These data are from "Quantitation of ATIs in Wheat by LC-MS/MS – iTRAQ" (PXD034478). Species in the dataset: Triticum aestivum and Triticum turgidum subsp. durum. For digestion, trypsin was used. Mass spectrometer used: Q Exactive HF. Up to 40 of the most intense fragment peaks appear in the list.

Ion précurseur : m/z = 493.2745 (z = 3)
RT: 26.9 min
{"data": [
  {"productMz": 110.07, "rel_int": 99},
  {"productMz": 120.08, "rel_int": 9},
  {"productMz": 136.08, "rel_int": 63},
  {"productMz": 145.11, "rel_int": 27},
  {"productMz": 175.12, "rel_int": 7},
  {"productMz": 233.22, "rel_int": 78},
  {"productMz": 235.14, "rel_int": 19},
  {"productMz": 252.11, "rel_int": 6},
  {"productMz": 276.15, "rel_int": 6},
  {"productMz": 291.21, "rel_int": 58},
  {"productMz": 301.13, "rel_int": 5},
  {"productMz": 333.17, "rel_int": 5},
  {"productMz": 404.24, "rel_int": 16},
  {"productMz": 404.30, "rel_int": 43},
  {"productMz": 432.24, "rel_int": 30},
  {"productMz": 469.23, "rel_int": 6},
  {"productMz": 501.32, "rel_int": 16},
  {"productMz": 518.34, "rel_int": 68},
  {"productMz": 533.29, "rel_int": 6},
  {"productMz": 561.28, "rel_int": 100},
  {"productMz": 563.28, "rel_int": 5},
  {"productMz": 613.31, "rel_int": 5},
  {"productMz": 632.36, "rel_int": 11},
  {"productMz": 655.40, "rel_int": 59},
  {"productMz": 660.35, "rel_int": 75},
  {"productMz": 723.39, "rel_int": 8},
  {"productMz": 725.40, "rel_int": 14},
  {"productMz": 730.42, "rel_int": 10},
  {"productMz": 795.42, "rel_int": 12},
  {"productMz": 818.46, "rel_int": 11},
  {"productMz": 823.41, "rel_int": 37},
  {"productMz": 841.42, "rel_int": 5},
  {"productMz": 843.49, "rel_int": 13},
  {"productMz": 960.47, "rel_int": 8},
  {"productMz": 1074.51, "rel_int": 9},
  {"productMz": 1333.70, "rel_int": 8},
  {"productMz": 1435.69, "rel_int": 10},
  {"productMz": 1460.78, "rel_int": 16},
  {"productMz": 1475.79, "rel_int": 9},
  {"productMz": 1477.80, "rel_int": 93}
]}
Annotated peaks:
* 291.21 = y1 +K(+144.10)
* 404.30 = y2 +L
* 518.34 = y3 +N
* 655.40 = y4 +H
* 818.46 = y5 +Y
* 276.15 = b1 +(+144.10)-M
* 333.17 = b2 +G
* 432.24 = b3 +V
* 561.28 = b4 +E
* 660.35 = b5 +V
* 823.41 = b6 +Y
* 960.47 = b7 +H
* 1074.51 = b8 +N
* 501.32 = y3-NH3
* 404.24 = a3
* 533.29 = a4
* 632.36 = a5
* 795.42 = a6
* 1477.80 = precursor
* 252.11 = internal HN
* 301.13 = internal YH
* 110.07 = immonium H
* 136.08 = immonium Y
* 145.11 = intact tag
Possible identities:
1. (+144.10)-MGVEVYHNLK(+144.10) (99%)
PTMs: an iTRAQ 4-plex tag on the N-terminus and an iTRAQ 4-plex tag on K10 | Error: +1.0 ppm | Explained intensity: 79% | Cleavages seen: 9 of 9 | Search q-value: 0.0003 | Precursor neutral mass: 1476.802 Da